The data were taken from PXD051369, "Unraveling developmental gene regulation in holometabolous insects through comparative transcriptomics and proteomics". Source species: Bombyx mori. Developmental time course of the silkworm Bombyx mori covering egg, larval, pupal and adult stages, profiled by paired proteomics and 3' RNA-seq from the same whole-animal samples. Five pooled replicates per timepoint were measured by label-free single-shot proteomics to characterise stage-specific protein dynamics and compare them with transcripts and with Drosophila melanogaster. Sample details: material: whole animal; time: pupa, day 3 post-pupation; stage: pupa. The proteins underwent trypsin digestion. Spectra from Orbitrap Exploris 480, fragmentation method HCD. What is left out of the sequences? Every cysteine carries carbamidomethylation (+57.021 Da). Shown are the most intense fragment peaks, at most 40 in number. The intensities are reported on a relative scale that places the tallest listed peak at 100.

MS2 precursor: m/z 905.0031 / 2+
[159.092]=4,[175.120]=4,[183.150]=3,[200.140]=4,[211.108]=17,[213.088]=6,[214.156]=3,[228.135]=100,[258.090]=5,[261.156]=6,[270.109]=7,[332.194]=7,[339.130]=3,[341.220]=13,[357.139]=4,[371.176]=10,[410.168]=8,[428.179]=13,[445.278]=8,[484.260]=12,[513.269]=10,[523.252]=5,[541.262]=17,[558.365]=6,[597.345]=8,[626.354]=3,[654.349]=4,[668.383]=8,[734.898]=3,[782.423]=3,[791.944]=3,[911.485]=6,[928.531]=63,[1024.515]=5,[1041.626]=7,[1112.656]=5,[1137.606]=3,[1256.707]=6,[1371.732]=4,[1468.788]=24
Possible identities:
1) VQLPDGSAIPCILLANK, very strong
Modifications: only the fixed ones; Chemical formula: C80H137N21O24S; Theoretical neutral mass: 1807.9866 Da; Mass error: +2.8 ppm; Intensity explained: 83%; Bonds covered: 10 of 16; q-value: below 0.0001; Protein: Reverse transcriptase domain-containing protein (692903, A0A8R2QR47); Location: 1003-1019; Precursor neutral mass: 1807.992 Da; Residues whose order the peaks leave open: V1-Q2, G6-S7, A8-I9, P10-I12, N16-K17
Fragment annotation: y2 +NK (261.156) | y3 +A (332.194) | y4 +L (445.278) | y5 +L (558.365) | y8 +PCI (928.531) | y10 +AI (1112.656) | y12 +GS (1256.707) | y13 +D (1371.732) | y14 +P (1468.788) | y14^2 (734.898) | b2 +VQ (228.135) | b3 +L (341.220) | b2-NH3 (211.108) | a2 (200.140) | int(PD) (213.088) | int(PC) (258.090) | int(PDG) (270.109) | int(PDGS) (357.139) | int(IPC) (371.176) | int(PDGSA) (428.179) | int(IPCI) (484.260) | int(PDGSAI) (541.262) | int(PCILL) (597.345) | int(PCILLA) (668.383)